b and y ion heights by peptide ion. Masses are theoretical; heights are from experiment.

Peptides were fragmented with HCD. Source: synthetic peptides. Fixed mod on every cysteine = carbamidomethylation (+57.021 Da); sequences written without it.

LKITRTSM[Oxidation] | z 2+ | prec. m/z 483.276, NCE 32
• [166.053, 31%] = y1
• [242.186, 17%] = b2
• [253.085, 2%] = y2
• [354.133, 2%] = y3
• [355.270, 7%] = b3
• [426.734, 27%] = y7++
• [510.234, 4%] = y4
• [611.282, 41%] = y5
• [724.366, 100%] = y6
• [852.461, 8%] = y7

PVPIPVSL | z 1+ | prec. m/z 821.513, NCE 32
• [197.128, 64%] = b2
• [219.134, 4%] = y2
• [294.181, 35%] = b3
• [318.202, 3%] = y3
• [407.265, 36%] = b4
• [415.255, 100%] = y4
• [528.339, 3%] = y5
• [625.392, 30%] = y6
• [724.460, 3%] = y7

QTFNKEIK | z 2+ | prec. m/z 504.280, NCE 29
• [147.113, 100%] = y1
• [230.114, 14%] = b2
• [260.197, 63%] = y2
• [389.239, 21%] = y3
• [389.727, 12%] = y6++
• [440.250, 4%] = y7++
• [517.334, 13%] = y4
• [631.377, 26%] = y5
• [748.362, 6%] = b6
• [778.446, 46%] = y6
• [861.446, 17%] = b7
• [879.493, 18%] = y7

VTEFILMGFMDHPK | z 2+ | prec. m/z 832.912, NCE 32
• [201.123, 20%] = b2
• [244.166, 28%] = y2
• [330.166, 26%] = b3
• [381.224, 30%] = y3
• [477.234, 32%] = b4
• [496.251, 10%] = y4
• [590.318, 13%] = b5
• [627.292, 18%] = y5
• [774.360, 9%] = y6
• [831.382, 76%] = y7
• [962.422, 68%] = y8
• [1075.506, 100%] = y9
• [1188.590, 32%] = y10
• [1335.659, 17%] = y11
• [1464.701, 7%] = y12

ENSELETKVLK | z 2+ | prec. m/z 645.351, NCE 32
• [147.113, 61%] = y1
• [244.093, 37%] = b2
• [260.197, 53%] = y2
• [331.125, 17%] = b3
• [359.265, 27%] = y3
• [415.771, 12%] = y7++
• [460.167, 9%] = b4
• [480.292, 4%] = y8++
• [487.360, 20%] = y4
• [523.808, 26%] = y9++
• [573.251, 4%] = b5
• [580.830, 22%] = y10++
• [588.408, 58%] = y5
• [702.294, 3%] = b6
• [717.451, 89%] = y6
• [803.342, 3%] = b7
• [830.535, 100%] = y7
• [931.437, 4%] = b8
• [959.577, 39%] = y8
• [1030.505, 16%] = b9
• [1046.609, 72%] = y9
• [1143.589, 10%] = b10